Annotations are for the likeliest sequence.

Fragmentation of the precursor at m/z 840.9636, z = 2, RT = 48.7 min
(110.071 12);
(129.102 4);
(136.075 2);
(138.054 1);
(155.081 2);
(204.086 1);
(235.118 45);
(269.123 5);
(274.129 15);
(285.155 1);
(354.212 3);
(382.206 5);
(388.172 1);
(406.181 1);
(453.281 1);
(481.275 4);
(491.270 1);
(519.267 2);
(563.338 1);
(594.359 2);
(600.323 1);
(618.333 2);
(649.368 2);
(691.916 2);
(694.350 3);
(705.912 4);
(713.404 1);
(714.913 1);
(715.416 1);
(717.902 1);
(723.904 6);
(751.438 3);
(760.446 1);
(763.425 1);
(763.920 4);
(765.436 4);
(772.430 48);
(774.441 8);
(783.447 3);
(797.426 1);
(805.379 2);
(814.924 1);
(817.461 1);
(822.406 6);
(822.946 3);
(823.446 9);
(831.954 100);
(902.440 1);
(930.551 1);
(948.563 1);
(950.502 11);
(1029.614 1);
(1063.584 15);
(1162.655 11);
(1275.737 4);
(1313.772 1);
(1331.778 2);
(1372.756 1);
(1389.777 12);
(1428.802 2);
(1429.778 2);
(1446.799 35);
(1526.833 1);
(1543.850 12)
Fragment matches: 694.350 y6, 822.406 y7, 950.502 y8, 1063.584 y9, 1162.655 y10, 1275.737 y11, 1389.777 y12, 1446.799 y13, 723.904 y13++, 1543.850 y14, 772.430 y14++, 235.118 b2, 406.181 b4, 519.267 b5, 618.333 b6, 717.902 b13++, 774.441 b14++, 805.379 y7-NH3, 1372.756 y12-NH3, 1428.802 y13-H2O, 1429.778 y13-NH3, 1526.833 y14-NH3, 763.425 y14-H2O++, 763.920 y14-NH3++, 274.129 b3-H2O, 388.172 b4-H2O, 600.323 b6-H2O, 713.404 b7-H2O, 563.338 b10-H2O++, 765.436 b14-H2O++, 491.270 a5, 831.954 precursor-H2O++, 155.081 internal PG, 269.123 internal PGN, 285.155 internal GNL, 382.206 internal PGNL, 481.275 internal PGNLV, 594.359 internal PGNLVI, 110.071 imm. H
Sequence: HPGNLVIKQRFSGID, secure, 99%
Calculated mass: 1679.9107 Da
Precursor error: +1.1 ppm
Matched intensity: 88%
Backbone bonds with an ion: 11 of 14
Protein match: Nidogen-1 (NID1, P14543)
Protein's organism: Homo sapiens
Precursor neutral mass: 1679.913 Da
Residues whose order the peaks leave open: R10-G13

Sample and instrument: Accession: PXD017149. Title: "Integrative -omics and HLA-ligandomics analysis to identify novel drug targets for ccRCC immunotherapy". Derived from Homo sapiens. The sample: material: tumor tissue; clinical group: clear cell renal cell carcinoma; extract: HLA class II peptides (Tü39 and L243 immunoprecipitation). Note that the peptides were measured with no protease digestion. Data were collected with HCD fragmentation on LTQ Orbitrap.